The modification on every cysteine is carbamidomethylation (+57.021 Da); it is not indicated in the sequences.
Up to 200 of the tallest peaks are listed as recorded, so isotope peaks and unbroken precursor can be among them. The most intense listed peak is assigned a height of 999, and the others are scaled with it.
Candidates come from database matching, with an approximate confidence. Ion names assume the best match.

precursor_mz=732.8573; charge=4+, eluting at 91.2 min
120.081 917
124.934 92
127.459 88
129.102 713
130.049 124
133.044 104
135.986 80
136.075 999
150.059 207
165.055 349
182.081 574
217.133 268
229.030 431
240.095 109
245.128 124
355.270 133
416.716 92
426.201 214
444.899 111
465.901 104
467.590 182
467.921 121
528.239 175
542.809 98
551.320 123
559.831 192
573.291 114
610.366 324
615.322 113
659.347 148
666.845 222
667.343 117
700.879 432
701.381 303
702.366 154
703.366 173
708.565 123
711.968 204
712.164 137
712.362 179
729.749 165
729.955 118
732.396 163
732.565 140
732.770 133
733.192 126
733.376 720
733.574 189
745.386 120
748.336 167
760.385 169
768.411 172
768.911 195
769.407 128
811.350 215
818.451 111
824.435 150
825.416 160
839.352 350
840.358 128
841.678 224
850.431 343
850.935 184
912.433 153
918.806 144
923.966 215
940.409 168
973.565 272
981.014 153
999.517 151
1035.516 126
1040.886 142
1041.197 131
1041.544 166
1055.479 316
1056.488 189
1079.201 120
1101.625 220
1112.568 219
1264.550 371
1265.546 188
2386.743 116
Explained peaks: 182.081 y1 +Y; 426.201 y3 +PF; 1264.550 y9; 355.270 b3 +KLI; 973.565 b8; 1101.625 b9 +Q; 551.320 b9²⁺; 700.879 b12²⁺ +QNG; 467.590 b12³⁺; 542.809 b9-NH3²⁺; 839.352 internal-PYDRFC; 120.081 imm(F); 133.044 imm(C(cam)); 136.075 imm(Y); 467.921 b12³⁺+i; 701.381 b12²⁺+i; 840.358 internal-PYDRFC+i; 1265.546 y9+i
Top candidate: KLIKDDFLQQNGYTPYDRFCPFY
Probability correct: 0.90
Modified residues: only the fixed ones | Monoisotopic mass: 2927.3953 Da | Matched intensity: 33% | Bonds covered: 7 of 22 | Source protein: V-type proton ATPase catalytic subunit A (ATP6V1A, P38606) | Protein positions: 513-535 | Protein's organism: Homo sapiens | Residues whose order the peaks leave open: K1-I3, K4-L8, Q10-G12, Y13-T14, P15-C20, P21-F22

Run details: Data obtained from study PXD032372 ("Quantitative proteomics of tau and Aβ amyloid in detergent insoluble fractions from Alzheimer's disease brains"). The sample material stems from Homo sapiens. Experimental condition: material: frontal cortex; clinical group: Alzheimer's disease. Cleavage enzyme: Lys-N. Spectra from Orbitrap Eclipse, fragmentation method HCD.